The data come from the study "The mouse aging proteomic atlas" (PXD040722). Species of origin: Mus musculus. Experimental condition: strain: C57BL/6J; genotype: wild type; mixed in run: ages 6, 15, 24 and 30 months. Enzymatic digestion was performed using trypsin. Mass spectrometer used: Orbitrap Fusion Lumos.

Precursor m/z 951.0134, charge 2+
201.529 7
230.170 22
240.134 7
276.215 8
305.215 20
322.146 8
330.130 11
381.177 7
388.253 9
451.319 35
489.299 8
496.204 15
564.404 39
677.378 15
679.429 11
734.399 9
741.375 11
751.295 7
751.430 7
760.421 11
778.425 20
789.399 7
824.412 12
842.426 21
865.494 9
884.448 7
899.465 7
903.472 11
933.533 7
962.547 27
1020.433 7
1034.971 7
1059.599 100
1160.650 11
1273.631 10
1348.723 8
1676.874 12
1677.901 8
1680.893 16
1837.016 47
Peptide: [TMTpro]-M[Oxidation]TSTTPPGEDIK[TMTpro] (near certain, 99%)
Modified residues: a TMTpro tag on the N-terminus, oxidation on M1 and a TMTpro tag on K12 | Molecular formula: C69[13C]14H139N15[15N]4O28S | Mass error: +0.7 ppm | Intensity explained: 59% | Bonds covered: 8 of 11 | From protein: Dedicator of cytokinesis protein 5 (Dock5, B2RY04) | Position in protein: 1408-1419 | Taxon: Mus musculus
Peak labels: y7+ 1059.599 | y2+ 564.404 | y1+ 451.319 | y6+ 962.547 | b5+ 842.426 | whole tag 305.215 | b5-CH4SO+ 778.425 | b4-CH4SO+ 677.378 | int PPGED 496.204 | b5-H2O+ 824.412 | b4+ 741.375 | y8+ 1160.650 | y3+ 679.429 | y5+ 865.494 | y10+ 1348.723 | b2-CH4SO+ 489.299 | int PPGE 381.177